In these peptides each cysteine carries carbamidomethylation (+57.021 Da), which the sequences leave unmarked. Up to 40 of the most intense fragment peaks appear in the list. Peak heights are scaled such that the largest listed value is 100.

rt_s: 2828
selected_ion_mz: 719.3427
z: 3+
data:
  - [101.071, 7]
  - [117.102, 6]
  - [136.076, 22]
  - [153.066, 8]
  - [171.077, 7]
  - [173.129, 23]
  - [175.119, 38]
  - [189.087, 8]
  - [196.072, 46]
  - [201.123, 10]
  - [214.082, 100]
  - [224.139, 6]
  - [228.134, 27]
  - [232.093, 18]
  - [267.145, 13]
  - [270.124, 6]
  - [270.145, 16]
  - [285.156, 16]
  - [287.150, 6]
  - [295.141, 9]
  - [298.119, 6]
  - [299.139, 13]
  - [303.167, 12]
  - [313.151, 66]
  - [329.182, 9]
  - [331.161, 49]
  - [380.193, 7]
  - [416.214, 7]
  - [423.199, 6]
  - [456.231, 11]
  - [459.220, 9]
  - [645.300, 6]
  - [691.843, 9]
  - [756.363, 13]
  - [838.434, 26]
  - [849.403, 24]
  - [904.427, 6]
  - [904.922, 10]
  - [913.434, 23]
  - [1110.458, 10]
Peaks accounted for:
y1 175.119
y4 456.231
y7 838.434
y11++ 691.843
y12++ 756.363
y13++ 849.403
y14++ 913.434
b2 232.093
b3 331.161
b4 459.220
b5 645.300
y14-H2O++ 904.427
y14-NH3++ 904.922
b2-H2O 214.082
b3-H2O 313.151
a3 303.167
int. TV-CO 173.129
int. TV 201.123
int. VQ 228.134
int. TVQ 329.182
imm. Q 101.071
Interpretation: (+43.01)-STVQWEEVCRPWVSGHR
Posterior probability: 99%
Modifications: carbamylation on the N-terminus
Monoisotopic mass: 2155.0018 Da
From protein: Coagulation factor XIII A chain (F13A1, P00488)
Organism: Homo sapiens
Measured neutral mass: 2155.006 Da

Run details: Sampled organism(s): Homo sapiens. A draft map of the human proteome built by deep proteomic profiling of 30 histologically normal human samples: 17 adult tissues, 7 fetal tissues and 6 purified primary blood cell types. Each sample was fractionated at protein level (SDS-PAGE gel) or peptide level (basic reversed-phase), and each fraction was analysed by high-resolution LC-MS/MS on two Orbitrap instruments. Recorded for this sample: clinical group: histologically normal; time: adult; material: platelets; extract: basic reversed-phase peptide fractionation; method: basic reversed-phase fractionation, LTQ Orbitrap Velos; fraction: 24. Fragmentation by HCD.